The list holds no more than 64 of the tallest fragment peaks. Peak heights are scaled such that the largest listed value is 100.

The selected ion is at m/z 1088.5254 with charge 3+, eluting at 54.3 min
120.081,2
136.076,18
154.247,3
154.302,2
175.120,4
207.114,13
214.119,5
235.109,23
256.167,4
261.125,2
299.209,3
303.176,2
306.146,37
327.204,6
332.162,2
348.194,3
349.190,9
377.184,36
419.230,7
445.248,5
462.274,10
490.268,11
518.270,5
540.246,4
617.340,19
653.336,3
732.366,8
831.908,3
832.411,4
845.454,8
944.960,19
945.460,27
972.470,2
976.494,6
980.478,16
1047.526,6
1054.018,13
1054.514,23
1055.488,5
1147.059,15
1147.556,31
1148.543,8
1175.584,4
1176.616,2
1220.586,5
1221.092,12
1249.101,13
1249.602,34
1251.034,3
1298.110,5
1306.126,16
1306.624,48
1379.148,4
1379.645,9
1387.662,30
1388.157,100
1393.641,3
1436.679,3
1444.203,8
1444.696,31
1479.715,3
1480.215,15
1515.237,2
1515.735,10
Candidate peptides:
#1 YAAAIYNGFWFAPEREAMQAMIDVSQQR (confident)
Modifications: none | Chemical formula: C147H215N39O42S2 | Calculated mass: 3262.5328 Da | Mass error: +6.6 ppm | Share of listed intensity explained: 74% | Bonds covered: 22 of 27 | Source protein: Argininosuccinate synthase (argG, P61522) | Order taken from the database: Y1-A2, P13-E14, R15-A17, S25-Q26
Explained peaks:
120.08: imm F
136.08: imm Y
175.12: y1+
207.11: a2+
214.12: internal AAA
235.11: b2+
256.17: internal AAI
303.18: y2+
306.15: b3+
327.20: internal AAAI
348.19: internal AIY
349.19: a4+
377.18: b4+
419.23: internal AAIY
462.27: a5+
490.27: b5+
518.27: y4+
617.34: y5+
653.34: b6+
732.37: y6+
831.91: y14++
832.41: y14++ iso1
845.45: y7+
944.96: y16++
945.46: y16++ iso1
976.49: y8+
980.48: y17++
1047.53: y9+
1054.02: y18++
1054.51: y18++ iso1
1147.06: y19++
1147.56: y19++ iso1
1175.58: y10+
1220.59: y20++
1221.09: y20++ iso1
1249.10: y21++
1249.60: y21++ iso1
1306.13: y22++
1306.62: y11+
1379.15: y23-NH3++
1379.65: y23-NH3++ iso1
1387.66: y23++
1444.20: y24++
1479.72: y25++
1515.24: y26++

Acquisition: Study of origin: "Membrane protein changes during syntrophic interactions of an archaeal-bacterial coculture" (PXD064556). Species in the dataset: Nitratidesulfovibrio vulgaris str. Hildenborough and Methanococcus maripaludis S2. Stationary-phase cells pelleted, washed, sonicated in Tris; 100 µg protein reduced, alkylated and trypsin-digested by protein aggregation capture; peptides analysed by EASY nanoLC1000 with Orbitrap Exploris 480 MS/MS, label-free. Sample conditions: material: whole cells; medium: CCMA medium, anaerobic, 37 °C; time: stationary phase. Proteins were subjected to digestion with trypsin. Measured on Orbitrap Exploris 480 (HCD).